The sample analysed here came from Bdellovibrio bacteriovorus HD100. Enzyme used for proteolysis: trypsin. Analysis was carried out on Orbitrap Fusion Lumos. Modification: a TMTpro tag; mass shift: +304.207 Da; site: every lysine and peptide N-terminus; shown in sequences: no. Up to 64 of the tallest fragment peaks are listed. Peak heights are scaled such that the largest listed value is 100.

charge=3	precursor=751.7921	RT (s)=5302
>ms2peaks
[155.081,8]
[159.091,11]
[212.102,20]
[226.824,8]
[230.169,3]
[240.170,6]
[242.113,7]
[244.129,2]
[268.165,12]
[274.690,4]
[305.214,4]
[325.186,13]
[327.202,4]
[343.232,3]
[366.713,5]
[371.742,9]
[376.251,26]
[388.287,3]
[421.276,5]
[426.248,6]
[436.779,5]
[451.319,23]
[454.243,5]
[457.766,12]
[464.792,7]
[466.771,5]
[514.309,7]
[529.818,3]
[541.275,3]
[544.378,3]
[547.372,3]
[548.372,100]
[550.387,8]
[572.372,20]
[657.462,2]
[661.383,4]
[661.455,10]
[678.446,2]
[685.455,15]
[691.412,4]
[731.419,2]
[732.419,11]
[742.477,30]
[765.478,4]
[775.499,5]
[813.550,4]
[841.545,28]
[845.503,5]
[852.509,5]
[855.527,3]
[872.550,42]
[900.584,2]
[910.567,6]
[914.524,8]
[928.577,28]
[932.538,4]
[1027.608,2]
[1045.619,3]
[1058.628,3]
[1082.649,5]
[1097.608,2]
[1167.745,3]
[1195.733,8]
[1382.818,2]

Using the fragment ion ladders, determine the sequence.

Taking the precursor at m/z 751.7921 with its charge of 3+, we get a neutral mass of 2252.354 Da.

y ladder, starting at 19.018 for water plus a proton, read from the C-terminus:
y1 451.319: +432.301 = K(+304.21)
y2 548.372: +97.053 = P
y3 661.455: +113.083 = L/I
y4 775.499: +114.044 = N
y5 872.550: +97.051 = P
y6 1058.628: +186.078 = W
Last y ion to whole peptide (MH+): 1194.73 = an unresolved gap

Start at 1.007 (a proton) and follow the b series from the N-terminus:
b1 376.251: +375.244 = A with the terminal +304.21
b3 572.372: +196.121 = a gap that could be P + V
b4 685.455: +113.083 = L/I
b5 742.477: +57.022 = G
b6 841.545: +99.068 = V
b7 928.577: +87.032 = S
b9 1082.649: +154.072 = a gap that could be G + P
b10 1195.733: +113.084 = L/I

Partial sequence: A[196.121]LGVS[154.072]LWPNLPK. Read L as L or I.

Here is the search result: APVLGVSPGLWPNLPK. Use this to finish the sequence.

196.121 = PV (calculated 196.121)
154.072 = PG (calculated 154.074)
The whole peptide comes to 2252.354 Da, against 2252.354 measured.

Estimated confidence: confident, 99%
Peak assignments: 451.32 y1, 548.37 y2, 274.69 y2^2+, 661.46 y3, 775.50 y4, 872.55 y5, 436.78 y5^2+, 1058.63 y6, 529.82 y6^2+, 376.25 b1, 572.37 b3, 685.46 b4, 742.48 b5, 841.55 b6, 928.58 b7, 1082.65 b9, 1195.73 b10, 855.53 y5-17, 910.57 b7-18, 544.38 a3, 657.46 a4, 813.55 a6, 900.58 a7, 1167.75 a10, 155.08 internal PG, 212.10 internal PN, 242.11 internal SPG, 244.13 internal GVS, 268.17 internal PGL, 325.19 internal PNL, 454.24 internal PGLW, 159.09 immonium W, 305.21 cleaved tag
Likely co-fragmented peptide: LDQAISLLSSASSQVK, 3+, precursor 752.44. Ions: 550.39 y2, 661.38 b3, 678.45 y3, 732.42 b4, 765.48 y4, 845.50 b5, 852.51 y5, 932.54 b6, 1045.62 b7, 1097.61 y8